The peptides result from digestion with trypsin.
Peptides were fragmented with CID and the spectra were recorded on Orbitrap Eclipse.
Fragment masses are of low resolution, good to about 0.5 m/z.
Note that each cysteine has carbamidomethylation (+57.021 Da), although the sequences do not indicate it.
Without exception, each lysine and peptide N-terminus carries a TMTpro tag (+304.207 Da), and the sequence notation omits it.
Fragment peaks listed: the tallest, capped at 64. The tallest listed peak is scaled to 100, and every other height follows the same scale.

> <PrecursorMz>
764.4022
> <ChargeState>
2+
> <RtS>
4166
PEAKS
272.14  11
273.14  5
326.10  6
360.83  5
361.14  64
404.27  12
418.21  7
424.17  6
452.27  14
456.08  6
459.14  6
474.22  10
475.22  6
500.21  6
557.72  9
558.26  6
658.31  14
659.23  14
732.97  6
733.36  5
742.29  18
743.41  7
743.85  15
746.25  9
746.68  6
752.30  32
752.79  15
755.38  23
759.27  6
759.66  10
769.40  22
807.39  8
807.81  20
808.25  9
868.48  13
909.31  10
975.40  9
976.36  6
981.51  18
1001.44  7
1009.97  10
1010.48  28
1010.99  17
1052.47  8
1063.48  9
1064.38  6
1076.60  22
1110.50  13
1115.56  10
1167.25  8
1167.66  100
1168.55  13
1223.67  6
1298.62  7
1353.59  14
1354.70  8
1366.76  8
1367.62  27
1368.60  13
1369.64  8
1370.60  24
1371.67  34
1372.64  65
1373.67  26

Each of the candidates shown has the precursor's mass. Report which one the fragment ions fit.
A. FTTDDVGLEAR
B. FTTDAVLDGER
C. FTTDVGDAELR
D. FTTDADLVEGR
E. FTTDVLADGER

The answer is E. b and y ions that find a matching peak: 7 for A, 9 for B, 7 for C, 8 for D and 11 for E.

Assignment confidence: almost certain, 99%
Assignments: 361.14 y3 | 424.17 a1 | 452.27 b1 | 459.14 y4-NH3 | 755.38 p-H2O++ | 759.27 y7 | 769.40 b4 | 868.48 b5 | 975.40 y9 | 976.36 y9 isotope | 981.51 b6 | 1052.47 b7 | 1076.60 y10 | 1167.66 b8 | 1168.55 b8 isotope | 1353.59 b10 | 1354.70 b10 isotope